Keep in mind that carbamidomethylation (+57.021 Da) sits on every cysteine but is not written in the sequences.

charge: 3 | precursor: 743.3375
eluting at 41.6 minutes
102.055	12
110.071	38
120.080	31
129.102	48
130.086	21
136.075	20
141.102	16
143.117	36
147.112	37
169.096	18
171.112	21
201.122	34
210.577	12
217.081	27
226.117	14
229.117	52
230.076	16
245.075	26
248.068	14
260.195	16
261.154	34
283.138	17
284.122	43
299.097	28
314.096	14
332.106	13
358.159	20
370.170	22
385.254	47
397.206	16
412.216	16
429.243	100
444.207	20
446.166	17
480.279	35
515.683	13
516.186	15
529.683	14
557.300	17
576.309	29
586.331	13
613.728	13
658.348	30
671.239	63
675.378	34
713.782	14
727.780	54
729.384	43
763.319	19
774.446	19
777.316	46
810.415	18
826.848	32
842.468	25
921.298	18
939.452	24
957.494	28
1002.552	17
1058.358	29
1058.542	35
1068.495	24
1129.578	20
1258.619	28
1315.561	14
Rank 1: DESYHECHPADLVVFPANK
Chance of being right: 0.99
Modifications: only the fixed ones | Chemical formula: C98H142N26O32S | Bond coverage: 12 of 18 | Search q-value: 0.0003 | From protein: D-lactate dehydrogenase (cytochrome) (LOC116286728, A0A6P8GY31) | Protein positions: 68-86 | Order not shown by the fragments: D1-E2, Y4-C7, P9-A10, P16-A17
Peak annotations:
102.055 imm(E)
110.071 imm(H)
120.080 imm(F)
129.102 y1-H2O
130.086 y1-NH3
136.075 imm(Y)
141.102 int(PA-CO)
147.112 y1
169.096 int(PA)
201.122 int(DL-CO)
217.081 a2
229.117 int(DL)
245.075 b2
261.154 y2
283.138 int(PAN)
284.122 int(PAD)
314.096 b3-H2O
332.106 b3
397.206 int(PADL)
412.216 y4-NH3
429.243 y4
529.683 b8++
576.309 y5
613.728 b10++
658.348 y6-NH3
671.239 b11++
675.378 y6
727.780 b12++
774.446 y7
777.316 b13++
826.848 b14++
921.298 b7
1002.552 y9
1058.358 b8

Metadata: Source species: Actinia fragacea. Recorded for this sample: extract: SDT buffer protein extract, trypsin digest. Enzymatic digestion was performed using trypsin. These spectra were measured on Q Exactive HF.